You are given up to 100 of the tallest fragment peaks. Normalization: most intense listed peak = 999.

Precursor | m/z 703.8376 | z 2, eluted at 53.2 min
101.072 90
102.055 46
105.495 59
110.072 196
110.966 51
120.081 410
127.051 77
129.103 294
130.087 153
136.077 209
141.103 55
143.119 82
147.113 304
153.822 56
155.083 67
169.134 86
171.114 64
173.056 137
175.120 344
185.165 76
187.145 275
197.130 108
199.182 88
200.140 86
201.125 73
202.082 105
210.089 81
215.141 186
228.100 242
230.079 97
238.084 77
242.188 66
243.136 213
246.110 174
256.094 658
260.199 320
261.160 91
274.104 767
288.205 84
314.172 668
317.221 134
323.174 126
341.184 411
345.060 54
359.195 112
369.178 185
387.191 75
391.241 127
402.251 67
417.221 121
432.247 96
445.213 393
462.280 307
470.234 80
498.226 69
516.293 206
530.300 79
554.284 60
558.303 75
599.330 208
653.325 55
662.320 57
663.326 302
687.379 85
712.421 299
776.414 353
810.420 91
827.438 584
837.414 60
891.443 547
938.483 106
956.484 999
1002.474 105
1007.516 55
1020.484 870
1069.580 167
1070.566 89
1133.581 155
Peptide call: N[Deamidated]GTIEDIM[Oxidation]NNLR 99%
PTMs: deamidation on N1 and oxidation on M8
Chemical formula: C56H95N17O23S
Calculated monoisotopic mass: 1405.6507 Da
Precursor mass error: +7.0 ppm
Intensity explained: 48%
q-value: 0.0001
Protein match: Small ribosomal subunit protein mS47 (EHD3, P28817)
Organism: Saccharomyces cerevisiae
Residues whose order the peaks leave open: N1-G2
Labelled peaks: imm(E) (102.055); b2 (173.056); y1 (175.120); a3 (246.110); b3-H2O (256.094); b3 (274.104); y2 (288.205); a4 (359.195); b4-H2O (369.178); b4 (387.191); y3 (402.251); b5-H2O (498.226); y4 (516.293); y5-CH4SO (599.330); y5 (663.326); y6-CH4SO (712.421); y6 (776.414); y7-CH4SO (827.438); y7 (891.443); y8-CH4SO (956.484); y8-H2O (1002.474); y8 (1020.484); y9 (1133.581)

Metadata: Species sampled: Saccharomyces cerevisiae. Sample conditions: material: mitochondria; genotype: fmp40 deletion; method: Orbitrap Exploris 480, DDA positive mode. Proteolytic enzyme: trypsin. The fragments were produced by HCD.